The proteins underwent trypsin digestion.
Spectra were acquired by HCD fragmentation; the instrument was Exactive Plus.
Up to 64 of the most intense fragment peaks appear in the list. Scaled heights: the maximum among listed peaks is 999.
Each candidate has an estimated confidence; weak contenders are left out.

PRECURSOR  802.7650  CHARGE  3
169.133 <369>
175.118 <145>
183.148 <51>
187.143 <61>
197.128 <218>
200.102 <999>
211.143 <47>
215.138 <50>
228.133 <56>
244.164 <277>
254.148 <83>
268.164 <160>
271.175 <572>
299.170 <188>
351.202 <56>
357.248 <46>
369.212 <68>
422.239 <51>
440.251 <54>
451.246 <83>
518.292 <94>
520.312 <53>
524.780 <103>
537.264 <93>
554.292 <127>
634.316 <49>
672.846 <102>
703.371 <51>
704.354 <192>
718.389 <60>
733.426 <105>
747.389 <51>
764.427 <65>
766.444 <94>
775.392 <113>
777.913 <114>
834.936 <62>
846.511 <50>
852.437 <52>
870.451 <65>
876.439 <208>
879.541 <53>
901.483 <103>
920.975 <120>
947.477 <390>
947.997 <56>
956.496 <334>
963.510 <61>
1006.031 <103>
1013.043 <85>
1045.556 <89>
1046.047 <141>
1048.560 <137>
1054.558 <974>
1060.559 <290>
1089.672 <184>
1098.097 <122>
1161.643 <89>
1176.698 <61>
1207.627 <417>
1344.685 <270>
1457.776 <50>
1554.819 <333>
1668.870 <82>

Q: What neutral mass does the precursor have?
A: 2405.273 Da, the result of (m/z minus 1.00728) times 3.

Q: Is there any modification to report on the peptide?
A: No modification to report.

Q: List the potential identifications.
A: AGAVPVATANPLHFIATAGELTER
Confidence: 0.99

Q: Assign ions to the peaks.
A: {"169.13": "int. VP-CO", "175.12": "y1", "183.15": "int. PL-CO", "187.14": "int. LT-CO", "197.13": "int. VP", "200.10": "b3", "211.14": "int. PL", "215.14": "int. LT", "228.13": "int. GAV", "268.16": "int. AVP", "271.18": "a4", "299.17": "b4", "369.21": "int. PVAT", "440.25": "int. PVATA", "518.29": "y4", "554.29": "int. PVATAN", "672.85": "y12²⁺", "704.35": "y6", "775.39": "y7", "777.91": "y14²⁺", "834.94": "y15²⁺", "870.45": "y16²⁺", "876.44": "y8", "920.98": "y17²⁺", "947.48": "y9", "956.50": "y18²⁺", "1006.03": "y19²⁺", "1045.56": "b12-NH3", "1046.05": "y20-NH3²⁺", "1054.56": "y20²⁺", "1060.56": "y10", "1207.63": "y11", "1344.69": "y12", "1457.78": "y13", "1554.82": "y14", "1668.87": "y15"}
Probable co-eluting peptide: AAGNDSPIIFVYIPK [z=2] - y2 244.16, y3 357.25, y4 520.31, y6 766.44, y9 1089.67, y10 1176.70